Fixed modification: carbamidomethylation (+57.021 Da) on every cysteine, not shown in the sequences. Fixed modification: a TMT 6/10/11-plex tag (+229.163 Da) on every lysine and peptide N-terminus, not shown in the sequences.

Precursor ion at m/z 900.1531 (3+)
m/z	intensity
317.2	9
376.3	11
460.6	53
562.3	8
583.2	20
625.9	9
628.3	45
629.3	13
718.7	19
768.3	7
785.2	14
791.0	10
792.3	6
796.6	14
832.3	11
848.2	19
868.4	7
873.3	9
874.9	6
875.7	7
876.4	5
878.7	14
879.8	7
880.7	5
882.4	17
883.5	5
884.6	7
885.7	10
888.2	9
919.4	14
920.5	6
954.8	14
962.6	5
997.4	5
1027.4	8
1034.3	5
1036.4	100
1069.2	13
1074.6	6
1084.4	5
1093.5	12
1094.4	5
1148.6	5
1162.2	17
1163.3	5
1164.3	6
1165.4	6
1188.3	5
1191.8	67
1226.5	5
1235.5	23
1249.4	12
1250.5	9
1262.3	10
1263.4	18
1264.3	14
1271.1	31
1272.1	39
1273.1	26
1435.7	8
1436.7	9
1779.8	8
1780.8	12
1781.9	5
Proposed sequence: SPVDYGTSAGVWSQDKWK 99%
Elemental formula: C115[13C]12H191N26[15N]3O35; Monoisotopic mass: 2697.4371 Da; Intensity explained: 63%; Backbone bonds with an ion: 15 of 17; Source protein: YTH domain-containing family protein 1 (YTHDF1, Q9BYJ9); Measured neutral mass: 2697.437 Da; Residues whose order the peaks leave open: P2-V3, S13-Q14
Marked peaks:
376.3: y1+
562.3: y2+
919.4: y3+
460.6: y3++
1034.3: y4+
1249.4: y6+
1435.7: y7+
718.7: y7++
796.6: y9++
832.3: y10++
875.7: y11++
954.8: y13++
1093.5: y15++
1191.8: y17++
317.2: b1+
628.3: b4+
791.0: b5+
848.2: b6+
1164.3: b10+
583.2: b10++
1263.4: b11+
1779.8: b15+
1069.2: b16++
1084.4: y15-H2O++
1027.4: y14-NH3++ or y14-H2O++
1036.4: b8+ or y14++
1162.2: b17++ or y5+
629.3: b4+ isotope
920.5: y3+ isotope
1250.5: y6+ isotope
1264.3: b11+ isotope

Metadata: Organism of origin: Homo sapiens. Recorded for this sample: run type: fraction series; material: hiPSC-derived pancreatic endocrine cells and adult pancreatic islets (mixed in TMT pool); extract: basic pH reversed-phase peptide fraction. Protease for the digest: trypsin. Peptides were fragmented with CID and the spectra were recorded on Orbitrap Fusion. Low-resolution MS/MS; allow 0.5 m/z on fragment masses.